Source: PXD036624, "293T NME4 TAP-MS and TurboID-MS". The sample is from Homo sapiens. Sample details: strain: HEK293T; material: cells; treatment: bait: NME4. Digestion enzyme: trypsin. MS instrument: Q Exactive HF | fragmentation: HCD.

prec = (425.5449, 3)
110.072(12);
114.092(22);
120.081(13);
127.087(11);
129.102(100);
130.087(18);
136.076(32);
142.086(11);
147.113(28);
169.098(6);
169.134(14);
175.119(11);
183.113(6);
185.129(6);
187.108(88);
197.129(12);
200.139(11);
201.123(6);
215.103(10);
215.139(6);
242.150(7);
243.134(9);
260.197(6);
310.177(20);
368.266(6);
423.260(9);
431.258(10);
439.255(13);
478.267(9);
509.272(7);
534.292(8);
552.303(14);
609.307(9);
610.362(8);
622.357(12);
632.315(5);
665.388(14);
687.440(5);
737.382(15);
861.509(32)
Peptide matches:
1. VTMNEFEYLK via the M+1 peak (strong)
Neutral mass: 1273.613 Da (M+1 peak)
Marked peaks: 129.10 is y1-H2O+ | 136.08 is imm. Y | 147.11 is y1+ | 130.09 is y1-NH3+ | 552.30 is y4+ | 120.08 is imm. F | 423.26 is y3+ | 534.29 is y4-H2O+ | 201.12 is b2+ | 183.11 is b2-H2O+ | 260.20 is y2+